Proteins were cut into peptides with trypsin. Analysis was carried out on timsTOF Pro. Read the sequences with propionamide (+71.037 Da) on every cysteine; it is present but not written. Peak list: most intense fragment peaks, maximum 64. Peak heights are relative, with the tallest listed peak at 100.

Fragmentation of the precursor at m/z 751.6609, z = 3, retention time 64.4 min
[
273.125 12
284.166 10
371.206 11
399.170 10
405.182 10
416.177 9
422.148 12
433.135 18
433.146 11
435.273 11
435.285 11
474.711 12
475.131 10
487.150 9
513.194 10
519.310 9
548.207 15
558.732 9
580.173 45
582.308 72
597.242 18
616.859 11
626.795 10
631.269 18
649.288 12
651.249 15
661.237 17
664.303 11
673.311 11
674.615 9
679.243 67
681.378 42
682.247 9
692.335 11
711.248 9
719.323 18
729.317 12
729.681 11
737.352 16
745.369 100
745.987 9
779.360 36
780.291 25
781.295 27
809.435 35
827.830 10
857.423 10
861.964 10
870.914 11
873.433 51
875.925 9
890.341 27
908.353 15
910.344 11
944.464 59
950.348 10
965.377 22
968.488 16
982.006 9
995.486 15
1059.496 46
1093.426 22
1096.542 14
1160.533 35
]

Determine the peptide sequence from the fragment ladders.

The 3+ precursor ion, m/z 751.6609, has neutral mass 2251.961 Da.

The y series is read from the C-terminus and starts from water plus a proton (19.018):
y 435.273: +416.255 = an unassigned stretch
y 582.308: +147.035 = M(+15.99)
y 745.369: +163.061 = Y
y 873.433: +128.064 = Q
y 944.464: +71.031 = A
y 1059.496: +115.032 = D
y 1160.533: +101.037 = T
MH+ - last y ion: 1092.44 = an unassigned stretch

b ladder (N-terminus first), start = proton (1.007):
b 433.135: +432.128 = an unassigned stretch
b 580.173: +147.038 = M(+15.99)
b 679.243: +99.070 = V
b 780.291: +101.048 = T
b 908.353: +128.062 = Q
b 965.377: +57.024 = G
b 1093.426: +128.049 = Q

Sequence with mass gaps: <gap 432.128>M[Oxidation]VTQGQTDAQYM[Oxidation]<gap 416.255>.

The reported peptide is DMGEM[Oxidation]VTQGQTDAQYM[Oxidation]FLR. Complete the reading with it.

432.128 Da is DMGE, whose residues add up to 432.131.
416.255 Da is FLR, whose residues add up to 416.254.
The peptide's calculated mass is 2251.955 Da.

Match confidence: 0.90
Competing matches: DM[Oxidation]GEMVTQGQTDAQYM[Oxidation]FLR, 0.10
Peak identities (first sequence): 745.369 y5, 582.308 y4, 679.243 b6, 944.464 y7, 873.433 y6, 1059.496 y8, 580.173 b5, 779.360 y13-NH3^2+, 809.435 y6-CH4SO, 1160.533 y9, 890.341 b8-H2O, 780.291 b7, 965.377 b9, 1093.426 b10, 433.135 b4, 661.237 b6-H2O, 737.352 y12^2+, 651.249 a6, 908.353 b8, 1096.542 y9-CH4SO, 664.303 y11-H2O^2+, 673.311 y11^2+, 435.273 y3, 745.987 p-NH3^3+, 416.177 int. QTDA